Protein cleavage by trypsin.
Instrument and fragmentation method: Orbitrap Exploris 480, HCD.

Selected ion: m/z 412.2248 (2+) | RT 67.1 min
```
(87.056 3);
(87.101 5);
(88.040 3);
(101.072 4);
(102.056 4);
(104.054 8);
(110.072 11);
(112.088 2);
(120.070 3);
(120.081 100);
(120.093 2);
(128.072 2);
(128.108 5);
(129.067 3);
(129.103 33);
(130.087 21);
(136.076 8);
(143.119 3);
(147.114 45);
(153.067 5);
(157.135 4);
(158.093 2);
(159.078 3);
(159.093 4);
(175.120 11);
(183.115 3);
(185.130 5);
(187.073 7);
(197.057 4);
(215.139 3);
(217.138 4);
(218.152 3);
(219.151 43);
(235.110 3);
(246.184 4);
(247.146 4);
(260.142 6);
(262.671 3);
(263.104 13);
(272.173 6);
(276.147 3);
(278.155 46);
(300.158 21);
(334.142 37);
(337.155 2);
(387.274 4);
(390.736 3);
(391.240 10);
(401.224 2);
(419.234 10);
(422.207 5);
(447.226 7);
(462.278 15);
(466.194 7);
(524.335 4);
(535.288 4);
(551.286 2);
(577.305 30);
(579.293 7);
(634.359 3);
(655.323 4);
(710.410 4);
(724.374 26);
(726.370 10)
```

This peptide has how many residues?
7 residues in total.

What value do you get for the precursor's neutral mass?
The m/z less the proton mass (1.00728), all multiplied by 2, is 822.435 Da.

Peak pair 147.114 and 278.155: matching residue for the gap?
Observed difference: 131.041. Matching residue: methionine (M). Residue mass: 131.040.

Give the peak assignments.
mz,ion
88.040,imm D
104.054,imm M
120.081,imm F
129.103,y1-H2O
130.087,y1-NH3
147.114,y1
157.135,internal AI-CO
159.078,internal DA-CO
185.130,internal AI
187.073,internal DA
219.151,a2
235.110,internal FD-CO
247.146,b2
260.142,y2-H2O
263.104,internal FD
278.155,y2
300.158,internal DAI
334.142,internal FDA
391.240,y3
447.226,internal FDAI
462.278,y4
577.305,y5
724.374,y6

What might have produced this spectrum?
VFDAIMK
Confidence in the match: very strong
Next best: none found

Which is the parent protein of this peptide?
Translation elongation factor 2 (tef2, Q1HPK6), residues 286 to 292; the same sequence is also encoded elsewhere (other genes: 1).

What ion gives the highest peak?
That's imm F at m/z 120.081, in other words the immonium ion of phenylalanine.

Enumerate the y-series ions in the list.
y1, y2, y3, y4, y5 and y6.